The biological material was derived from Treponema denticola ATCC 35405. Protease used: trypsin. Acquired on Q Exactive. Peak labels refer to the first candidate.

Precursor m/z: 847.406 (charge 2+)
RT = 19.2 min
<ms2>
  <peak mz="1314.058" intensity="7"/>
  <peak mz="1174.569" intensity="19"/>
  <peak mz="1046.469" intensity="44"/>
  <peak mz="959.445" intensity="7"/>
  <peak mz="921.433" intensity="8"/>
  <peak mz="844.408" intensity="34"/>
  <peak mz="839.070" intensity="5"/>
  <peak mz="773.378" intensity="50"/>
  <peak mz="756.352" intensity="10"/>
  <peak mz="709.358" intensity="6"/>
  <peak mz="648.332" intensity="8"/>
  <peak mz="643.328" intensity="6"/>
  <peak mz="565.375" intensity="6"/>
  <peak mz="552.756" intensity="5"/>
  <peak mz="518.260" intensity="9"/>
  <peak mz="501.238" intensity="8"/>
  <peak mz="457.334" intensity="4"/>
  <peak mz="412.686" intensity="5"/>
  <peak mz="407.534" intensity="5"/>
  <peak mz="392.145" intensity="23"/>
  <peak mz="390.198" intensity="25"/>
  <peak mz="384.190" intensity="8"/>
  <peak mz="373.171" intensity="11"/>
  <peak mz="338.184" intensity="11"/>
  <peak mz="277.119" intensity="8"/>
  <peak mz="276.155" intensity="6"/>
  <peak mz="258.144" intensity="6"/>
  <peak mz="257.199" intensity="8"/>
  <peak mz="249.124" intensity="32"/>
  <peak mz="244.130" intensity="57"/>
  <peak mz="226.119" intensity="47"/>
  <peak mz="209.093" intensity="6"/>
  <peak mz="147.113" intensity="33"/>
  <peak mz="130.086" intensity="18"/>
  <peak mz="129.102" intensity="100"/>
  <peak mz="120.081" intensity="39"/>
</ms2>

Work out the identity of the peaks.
{"147.113": "y1", "276.155": "y2", "390.198": "y3", "518.260": "y4", "773.378": "y7", "844.408": "y8", "959.445": "y9", "1046.469": "y10", "1174.569": "y11", "709.358": "y13++", "277.119": "b2", "392.145": "b3", "648.332": "b5", "921.433": "b8", "129.102": "y1-H2O", "130.086": "y1-NH3", "258.144": "y2-H2O", "373.171": "y3-NH3", "756.352": "y7-NH3", "643.328": "y12-NH3++", "249.124": "a2", "244.130": "DK internal", "257.199": "KK internal", "384.190": "PSAQ internal", "120.081": "F immonium"}

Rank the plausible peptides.
FEDKKSDAPSAQNEK (very high)

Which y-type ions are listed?
y1, y2, y3, y4, y7, y8, y9, y10, y11 and y13.

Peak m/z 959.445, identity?
The ion y9 accounts for m/z 959.445: the last 9 residues (DAPSAQNEK), charge 1+.